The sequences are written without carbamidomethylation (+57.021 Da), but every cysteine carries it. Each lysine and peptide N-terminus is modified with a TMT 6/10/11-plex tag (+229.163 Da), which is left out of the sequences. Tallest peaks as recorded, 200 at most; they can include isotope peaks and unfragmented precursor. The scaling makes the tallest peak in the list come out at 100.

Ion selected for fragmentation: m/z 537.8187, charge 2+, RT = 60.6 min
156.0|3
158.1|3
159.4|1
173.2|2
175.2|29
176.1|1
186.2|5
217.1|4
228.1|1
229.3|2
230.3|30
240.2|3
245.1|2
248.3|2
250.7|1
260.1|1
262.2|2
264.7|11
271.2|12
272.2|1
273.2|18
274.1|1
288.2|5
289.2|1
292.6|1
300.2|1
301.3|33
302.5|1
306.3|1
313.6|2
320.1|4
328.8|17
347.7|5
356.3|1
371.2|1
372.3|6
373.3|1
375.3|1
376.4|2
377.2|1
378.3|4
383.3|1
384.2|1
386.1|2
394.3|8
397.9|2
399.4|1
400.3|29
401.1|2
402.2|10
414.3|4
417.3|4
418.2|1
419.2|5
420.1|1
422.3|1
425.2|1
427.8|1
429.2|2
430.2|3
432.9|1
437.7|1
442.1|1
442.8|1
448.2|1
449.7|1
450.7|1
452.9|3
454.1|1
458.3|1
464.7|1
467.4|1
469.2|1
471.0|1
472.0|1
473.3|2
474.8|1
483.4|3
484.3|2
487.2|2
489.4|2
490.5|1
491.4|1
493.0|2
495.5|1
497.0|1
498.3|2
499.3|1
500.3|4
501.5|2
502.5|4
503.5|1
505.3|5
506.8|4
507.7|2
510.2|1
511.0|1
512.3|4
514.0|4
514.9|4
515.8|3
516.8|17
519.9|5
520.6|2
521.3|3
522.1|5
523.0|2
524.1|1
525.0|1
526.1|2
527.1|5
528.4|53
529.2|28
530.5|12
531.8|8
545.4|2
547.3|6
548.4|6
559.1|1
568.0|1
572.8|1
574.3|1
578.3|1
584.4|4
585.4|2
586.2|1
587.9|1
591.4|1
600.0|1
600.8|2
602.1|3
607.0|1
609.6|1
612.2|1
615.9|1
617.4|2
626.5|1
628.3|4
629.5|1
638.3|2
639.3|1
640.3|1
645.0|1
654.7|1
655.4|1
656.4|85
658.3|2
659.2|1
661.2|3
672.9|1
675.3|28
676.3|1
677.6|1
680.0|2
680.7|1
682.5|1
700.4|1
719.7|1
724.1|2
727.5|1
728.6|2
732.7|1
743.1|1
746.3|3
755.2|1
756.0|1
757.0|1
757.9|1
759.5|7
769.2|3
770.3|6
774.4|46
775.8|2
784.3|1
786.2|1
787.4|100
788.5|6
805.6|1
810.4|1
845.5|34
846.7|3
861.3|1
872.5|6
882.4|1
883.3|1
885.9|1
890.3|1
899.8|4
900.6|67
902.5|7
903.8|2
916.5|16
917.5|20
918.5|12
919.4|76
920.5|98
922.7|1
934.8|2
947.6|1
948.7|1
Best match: AVQQMIR [confident, 99%]
PTMs: only the fixed ones | Formula: C43[13C]4H84N13[15N]O12S | Taxon: Paratrimastix pyriformis | Precursor neutral mass: 1073.623 Da | Order not fixed by the main ion series: none
Matched peaks:
175.2  y1
288.2  y2
419.2  y3
547.3  y4
675.3  y5
774.4  y6
301.3  b1
400.3  b2
528.4  b3
656.4  b4
787.4  b5
900.6  b6
158.1  y1-NH3
271.2  y2-NH3
402.2  y3-NH3
658.3  y5-NH3
638.3  b4-H2O
273.2  a1
372.3  a2
500.3  a3
759.5  a5
401.1  b2+i
420.1  y3+i
639.3  b4-H2O+i
659.2  y5-NH3+i
676.3  y5+i
788.5  b5+i

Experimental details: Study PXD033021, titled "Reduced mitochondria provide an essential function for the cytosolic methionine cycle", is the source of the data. Sample source (organism): Paratrimastix pyriformis. The sample: material: cells; tmt channels: differential centrifugation subcellular fractions (LOPIT). The sample was digested using trypsin. The instrument was Orbitrap Fusion, and the fragmentation method was CID. Low-resolution MS/MS; allow 0.5 m/z on fragment masses.